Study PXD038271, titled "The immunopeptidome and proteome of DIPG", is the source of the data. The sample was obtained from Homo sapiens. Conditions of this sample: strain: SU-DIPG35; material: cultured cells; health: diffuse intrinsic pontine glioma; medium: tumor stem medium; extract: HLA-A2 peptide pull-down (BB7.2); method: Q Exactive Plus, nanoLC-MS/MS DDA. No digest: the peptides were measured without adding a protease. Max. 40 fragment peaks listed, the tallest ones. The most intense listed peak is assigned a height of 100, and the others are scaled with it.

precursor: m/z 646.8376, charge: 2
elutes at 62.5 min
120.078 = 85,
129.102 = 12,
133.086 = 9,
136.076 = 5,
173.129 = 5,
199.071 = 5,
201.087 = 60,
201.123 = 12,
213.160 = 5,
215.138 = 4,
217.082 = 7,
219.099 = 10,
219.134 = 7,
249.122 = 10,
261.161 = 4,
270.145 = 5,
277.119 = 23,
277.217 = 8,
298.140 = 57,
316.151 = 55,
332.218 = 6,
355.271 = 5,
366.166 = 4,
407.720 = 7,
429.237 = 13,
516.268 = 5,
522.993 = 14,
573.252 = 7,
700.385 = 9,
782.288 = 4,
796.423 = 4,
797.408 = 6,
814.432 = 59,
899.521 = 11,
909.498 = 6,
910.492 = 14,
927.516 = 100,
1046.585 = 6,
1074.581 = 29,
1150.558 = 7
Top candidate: KILDTENLFEA [confident]
Modified residues: none | Chemical formula: C58H93N13O20 | Calculated mass: 1291.6660 Da | Precursor error: -4.1 ppm | Share of listed intensity explained: 54% | Taxon: Homo sapiens | Precursor neutral mass: 1291.661 Da | Order taken from the database: K1-L3, D4-E6, E10-A11
Annotation: 927.52 = b8, 201.09 = y2-H2O, 814.43 = b7, 1074.58 = b9, 277.12 = internal-FE, 910.49 = b8-NH3, 899.52 = a8, 249.12 = internal-FE-CO, 219.10 = y2, 700.39 = b6, 217.08 = internal-DT, 407.72 = b7²⁺, 1046.59 = a9, 797.41 = b7-NH3, 909.50 = b8-H2O, 355.27 = b3, 199.07 = internal-DT-H2O, 796.42 = b7-H2O, 366.17 = y3, 261.16 = internal-LF